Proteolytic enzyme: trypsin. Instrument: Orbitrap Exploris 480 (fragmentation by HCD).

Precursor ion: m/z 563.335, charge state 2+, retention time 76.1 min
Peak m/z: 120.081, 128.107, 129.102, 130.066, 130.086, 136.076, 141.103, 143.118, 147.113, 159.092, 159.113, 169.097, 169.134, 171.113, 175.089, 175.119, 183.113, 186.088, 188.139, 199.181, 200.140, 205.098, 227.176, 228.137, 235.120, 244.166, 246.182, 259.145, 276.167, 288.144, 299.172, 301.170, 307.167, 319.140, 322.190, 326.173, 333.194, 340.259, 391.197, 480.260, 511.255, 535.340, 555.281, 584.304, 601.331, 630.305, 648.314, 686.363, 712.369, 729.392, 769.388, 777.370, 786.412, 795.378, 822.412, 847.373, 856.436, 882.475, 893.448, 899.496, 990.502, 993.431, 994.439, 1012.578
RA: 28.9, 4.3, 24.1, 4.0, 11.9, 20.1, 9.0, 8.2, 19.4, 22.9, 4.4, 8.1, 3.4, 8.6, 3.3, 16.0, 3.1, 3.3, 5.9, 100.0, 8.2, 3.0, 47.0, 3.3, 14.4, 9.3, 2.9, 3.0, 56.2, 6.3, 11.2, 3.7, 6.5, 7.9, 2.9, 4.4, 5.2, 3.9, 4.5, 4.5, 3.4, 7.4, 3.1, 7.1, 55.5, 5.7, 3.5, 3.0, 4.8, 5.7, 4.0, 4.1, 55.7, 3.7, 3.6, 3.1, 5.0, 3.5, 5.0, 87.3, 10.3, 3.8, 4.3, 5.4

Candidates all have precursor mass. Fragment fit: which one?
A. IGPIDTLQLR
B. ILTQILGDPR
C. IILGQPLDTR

C, i.e. IILGQPLDTR.

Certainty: 99%
Labelled peaks: 143.118 int LG-CO, 171.113 int LG, 175.119 y1, 186.088 int GQ, 199.181 a2, 227.176 b2, 276.167 y2, 299.172 int LGQ, 301.170 y5 2+, 326.173 int PLD, 340.259 b3, 391.197 y3, 584.304 y5-NH3, 601.331 y5, 712.369 y6-NH3, 729.392 y6, 769.388 y7-NH3, 786.412 y7, 882.475 y8-NH3, 899.496 y8, 1012.578 y9
Probably co-isolated: HPALNDFWK, 2+, precursor 564.28. Ions: 147.113 y1, 235.120 b2, 333.194 y2, 480.260 y3, 648.314 b6, 795.378 b7, 822.412 y6, 893.448 y7, 990.502 y8